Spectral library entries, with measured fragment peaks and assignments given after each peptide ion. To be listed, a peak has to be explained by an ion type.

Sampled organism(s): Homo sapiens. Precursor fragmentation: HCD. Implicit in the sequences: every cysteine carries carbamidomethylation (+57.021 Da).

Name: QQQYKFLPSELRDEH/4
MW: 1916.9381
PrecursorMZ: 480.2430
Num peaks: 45
101.071 7 a1
102.055 5 E immonium
110.072 22 H immonium
120.081 51 F immonium
136.076 15 Y immonium
156.077 23 y1
157.097 4 internal PS-CO
183.149 6 internal LP-CO
185.092 3 internal PS
211.144 5 internal LP
233.165 13 internal FL-CO
239.114 4 b2-H2O
240.098 10 b2-NH3
257.125 4 b2
261.160 3 internal FL
267.109 9 y2-H2O
285.120 9 y2
292.166 5 internal YK
314.135 3 internal PSE
328.158 12 y8^3
335.170 14 y5^2
367.173 5 b3-H2O
368.157 17 b3-NH3
403.203 4 b6-H2O^2
443.207 8 y7^2
459.746 3 b7-H2O^2
475.740 19 parent-H2O^4
475.990 17 parent-NH3^4
482.728 7 y8-H2O^2
491.734 100 y8^2
514.263 2 internal ELRD
530.235 7 b4-H2O
531.219 6 b4-NH3
548.278 9 y9^2
556.246 2 y4
621.811 5 y10^2
658.333 5 b5-H2O
659.321 2 b5-NH3
669.333 5 y5
698.347 10 internal PSELRD
798.373 5 y6
806.385 16 b6-NH3
885.408 15 y7
919.472 3 b7-NH3
982.461 12 y8
Confidence: confident

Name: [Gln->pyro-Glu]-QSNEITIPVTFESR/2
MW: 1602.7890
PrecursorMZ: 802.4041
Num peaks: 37
101.071 2 Q immonium
102.055 1 E immonium
120.081 9 F immonium
169.134 1 internal PV-CO
173.129 5 internal VT-CO
175.119 3 y1
187.144 1 internal IT-CO
197.129 3 internal PV
199.072 1 b2
201.124 2 internal VT
215.139 2 internal IT
226.083 3 internal NE-H2O
243.134 2 internal EI
244.093 10 internal NE
262.151 4 y2
295.104 4 b3-H2O
298.176 1 internal PVT
313.115 12 b3
391.195 1 y3
414.163 4 a4
424.147 3 b4-H2O
425.130 4 b4-NH3
442.157 33 b4
527.247 3 a5
537.233 2 b5-H2O
538.262 2 y4
555.241 5 b5
638.278 19 b6-H2O
639.311 2 y5
656.288 6 b6
738.380 1 y6
751.361 1 b7-H2O
817.421 1 y7-H2O
818.406 3 y7-NH3
835.431 100 y7
948.516 10 y8
1049.563 36 y9
Confidence: confident